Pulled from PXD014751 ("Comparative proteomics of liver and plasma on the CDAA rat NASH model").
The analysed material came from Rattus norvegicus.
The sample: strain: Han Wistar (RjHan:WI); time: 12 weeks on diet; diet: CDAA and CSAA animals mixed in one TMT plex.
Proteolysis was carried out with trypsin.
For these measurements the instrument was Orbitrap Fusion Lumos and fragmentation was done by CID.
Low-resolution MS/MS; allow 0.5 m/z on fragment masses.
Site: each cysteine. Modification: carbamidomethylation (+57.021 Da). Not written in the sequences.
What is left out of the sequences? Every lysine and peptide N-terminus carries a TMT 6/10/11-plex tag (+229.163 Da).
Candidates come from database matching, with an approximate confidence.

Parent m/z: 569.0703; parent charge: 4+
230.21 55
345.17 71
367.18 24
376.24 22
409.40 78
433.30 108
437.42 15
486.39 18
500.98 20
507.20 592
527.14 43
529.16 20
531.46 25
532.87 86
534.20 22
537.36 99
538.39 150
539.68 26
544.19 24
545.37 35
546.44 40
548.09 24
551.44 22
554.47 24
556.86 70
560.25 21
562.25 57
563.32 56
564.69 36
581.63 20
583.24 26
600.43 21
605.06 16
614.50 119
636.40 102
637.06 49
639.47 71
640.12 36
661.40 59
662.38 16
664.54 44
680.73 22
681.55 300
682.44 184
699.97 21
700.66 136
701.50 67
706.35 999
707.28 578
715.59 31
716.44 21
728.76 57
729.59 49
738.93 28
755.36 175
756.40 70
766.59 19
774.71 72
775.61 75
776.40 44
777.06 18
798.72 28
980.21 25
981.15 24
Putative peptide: HCIDKSQERVEGK (confident)
Chemical formula: C88[13C]12H168N25[15N]3O29S
Calculated mass: 2272.2566 Da
Precursor mass error: -2.0 ppm
Intensity explained: 26%
Backbone bonds with an ion: 9 of 12
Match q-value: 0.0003
From protein: Argininosuccinate synthase (Ass1, P09034)
Measured neutral mass: 2272.252 Da
Peaks accounted for: b1 at 367.18 | y1 at 376.24 | y2 at 433.30 | y9^3 at 507.20 | b2 at 527.14 | y3 at 562.25 | b6^2 at 600.43 | b11^3 at 614.50 | y12^3 at 636.40 | y4 at 661.40 | y4 iso1 at 662.38 | b7^2 at 664.54 | b4 at 755.36 | b4 iso1 at 756.40